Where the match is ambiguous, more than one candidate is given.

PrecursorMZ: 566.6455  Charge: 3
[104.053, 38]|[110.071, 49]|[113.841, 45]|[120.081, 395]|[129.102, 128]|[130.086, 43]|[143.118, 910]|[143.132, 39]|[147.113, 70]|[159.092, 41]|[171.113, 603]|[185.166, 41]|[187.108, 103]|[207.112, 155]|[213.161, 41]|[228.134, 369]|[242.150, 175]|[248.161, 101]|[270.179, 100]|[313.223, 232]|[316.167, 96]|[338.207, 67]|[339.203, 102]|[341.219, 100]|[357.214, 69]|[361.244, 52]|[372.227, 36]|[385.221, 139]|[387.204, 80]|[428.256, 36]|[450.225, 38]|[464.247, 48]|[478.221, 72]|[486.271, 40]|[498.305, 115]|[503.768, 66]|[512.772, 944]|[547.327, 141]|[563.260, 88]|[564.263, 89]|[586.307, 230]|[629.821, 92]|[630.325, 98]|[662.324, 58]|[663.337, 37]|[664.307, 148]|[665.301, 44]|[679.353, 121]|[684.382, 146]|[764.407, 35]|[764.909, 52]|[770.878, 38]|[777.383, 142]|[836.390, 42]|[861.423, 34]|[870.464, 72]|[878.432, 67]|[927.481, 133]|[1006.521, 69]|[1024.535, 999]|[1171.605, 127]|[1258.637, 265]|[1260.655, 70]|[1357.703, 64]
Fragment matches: 110.071 imm(H), 120.081 imm(F), 129.102 y1-H2O, 130.086 y1-NH3, 143.118 a2, 147.113 y1, 159.092 imm(W), 171.113 b2, 185.166 internal IV-CO, 187.108 internal VS, 213.161 internal IV, 228.134 b3, 242.150 internal AGI, 248.161 y2, 270.179 internal GIV, 313.223 a4, 341.219 b4, 357.214 internal GIVS, 361.244 y3, 464.247 y7 2+, 478.221 internal PGWH, 503.768 y8-H2O 2+, 512.772 y8 2+, 547.327 y4, 586.307 y9 2+, 629.821 y10 2+, 630.325 y10 2+ iso1, 679.353 y11 2+, 684.382 y5, 764.407 y13 2+, 764.909 y13 2+ iso1, 777.383 internal PGWHWL, 870.464 y6, 927.481 y7, 1006.521 y8-H2O, 1024.535 y8, 1171.605 y9, 1258.637 y10, 1357.703 y11
ID: VAGIVSFPGWHWLTK
Estimated confidence: firm, 99%
Modified residues: none; Chemical formula: C84H120N20O18; Calculated mass: 1696.9089 Da; Error: +3.4 ppm; Matched intensity: 81%; Bonds covered: 13 of 14; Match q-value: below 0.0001; Taxon: Akkermansia muciniphila; Measured neutral mass: 1696.915 Da; Residues whose order the peaks leave open: V1-A2

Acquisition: Source species: Akkermansia muciniphila ATCC BAA-835. Proteins were proteolysed with trypsin. Peptides were fragmented with HCD and the spectra were recorded on Orbitrap Exploris 480.